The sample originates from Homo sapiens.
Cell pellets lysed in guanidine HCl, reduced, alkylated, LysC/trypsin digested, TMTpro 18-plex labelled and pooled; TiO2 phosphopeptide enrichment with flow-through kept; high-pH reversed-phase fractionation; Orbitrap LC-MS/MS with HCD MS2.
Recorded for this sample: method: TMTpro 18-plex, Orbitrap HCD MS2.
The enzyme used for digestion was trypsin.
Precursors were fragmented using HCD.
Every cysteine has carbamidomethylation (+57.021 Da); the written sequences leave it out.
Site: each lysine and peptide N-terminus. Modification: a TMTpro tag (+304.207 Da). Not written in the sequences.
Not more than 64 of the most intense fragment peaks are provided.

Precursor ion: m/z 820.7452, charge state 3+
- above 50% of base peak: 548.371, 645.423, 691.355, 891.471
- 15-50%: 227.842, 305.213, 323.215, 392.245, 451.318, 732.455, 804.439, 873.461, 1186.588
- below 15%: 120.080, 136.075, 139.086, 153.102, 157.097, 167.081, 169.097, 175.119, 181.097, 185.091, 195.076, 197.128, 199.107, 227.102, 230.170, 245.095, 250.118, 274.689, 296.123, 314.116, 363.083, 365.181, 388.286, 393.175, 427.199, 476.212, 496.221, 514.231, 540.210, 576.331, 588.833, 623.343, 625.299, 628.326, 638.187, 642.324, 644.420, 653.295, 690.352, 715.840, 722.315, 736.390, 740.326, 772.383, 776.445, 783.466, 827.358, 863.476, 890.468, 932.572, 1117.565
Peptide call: SPSDLSPES[Phospho]PM[Oxidation]LSSPPK
Match confidence: firm
PTMs: phosphorylation on S9 and oxidation on M11 | Elemental formula: C91[13C]14H173N20[15N]4O38PS | Matched intensity: 72% | Bond coverage: 12 of 16 | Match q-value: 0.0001 | Neutral mass: 2459.214 Da | Residues the ladder does not order: P2-S3, P7-E8, P10-M11, L12-S13
Labelled peaks:
* 451.318 = y1
* 548.371 = y2
* 274.689 = y2++
* 645.423 = y3
* 323.215 = y3++
* 732.455 = y4
* 932.572 = y6
* 588.833 = y8++
* 392.245 = b1
* 576.331 = b3
* 691.355 = b4
* 804.439 = b5
* 891.471 = b6
* 1117.565 = b8
* 623.343 = y9-H3PO4++
* 736.390 = y11-H3PO4++
* 873.461 = b6-H2O
* 1186.588 = b9-H3PO4
* 776.445 = a5
* 863.476 = a6
* 157.097 = PS-CO internal
* 167.081 = PS-H2O internal
* 185.091 = PS internal
* 199.107 = PE-CO internal
* 227.102 = PE internal
* 245.095 = PM[Oxidation] internal
* 638.187 = PES[Phospho]PM[Oxidation] internal
* 305.213 = cleaved tag